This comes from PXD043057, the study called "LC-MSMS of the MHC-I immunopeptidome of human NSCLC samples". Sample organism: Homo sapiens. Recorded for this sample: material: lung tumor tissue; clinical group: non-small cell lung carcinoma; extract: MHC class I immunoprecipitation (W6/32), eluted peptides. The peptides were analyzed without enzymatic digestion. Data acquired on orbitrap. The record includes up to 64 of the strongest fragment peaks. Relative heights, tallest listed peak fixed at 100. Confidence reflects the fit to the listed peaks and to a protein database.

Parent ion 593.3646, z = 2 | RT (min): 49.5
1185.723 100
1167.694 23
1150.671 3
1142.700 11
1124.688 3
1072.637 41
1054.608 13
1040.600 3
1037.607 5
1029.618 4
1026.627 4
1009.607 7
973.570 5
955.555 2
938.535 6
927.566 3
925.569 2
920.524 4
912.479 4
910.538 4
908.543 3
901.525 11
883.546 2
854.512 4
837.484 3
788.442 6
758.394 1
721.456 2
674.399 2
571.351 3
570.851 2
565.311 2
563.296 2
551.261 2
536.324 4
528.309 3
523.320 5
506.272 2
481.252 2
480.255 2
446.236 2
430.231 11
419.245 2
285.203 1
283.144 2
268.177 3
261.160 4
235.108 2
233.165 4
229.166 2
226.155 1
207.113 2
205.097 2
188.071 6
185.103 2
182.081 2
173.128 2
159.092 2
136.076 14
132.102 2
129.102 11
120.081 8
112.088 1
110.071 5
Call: KRINWRTVL
Assignment confidence: very strong, 99%
Modified residues: none; Precursor mass error: +0.4 ppm; Bonds covered: 6 of 8; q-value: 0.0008; Source protein: Ornithine decarboxylase antizyme 1 (OAZ1, P54368); Residues: 126-134; Precursor neutral mass: 1184.715 Da; Residues whose order the peaks leave open: K1-R2, W5-R6
Peak assignments: 132.102 (y1); 674.399 (y5); 788.442 (y6); 901.525 (y7); 285.203 (b2); 854.512 (b6); 955.555 (b7); 1040.600 (y8-NH3); 268.177 (b2-NH3); 837.484 (b6-NH3); 419.245 (b6-NH3^2); 938.535 (b7-NH3); 1037.607 (b8-NH3); 927.566 (a7); 1185.723 (precursor); 112.088 (imm. R-NH3); 159.092 (imm. W)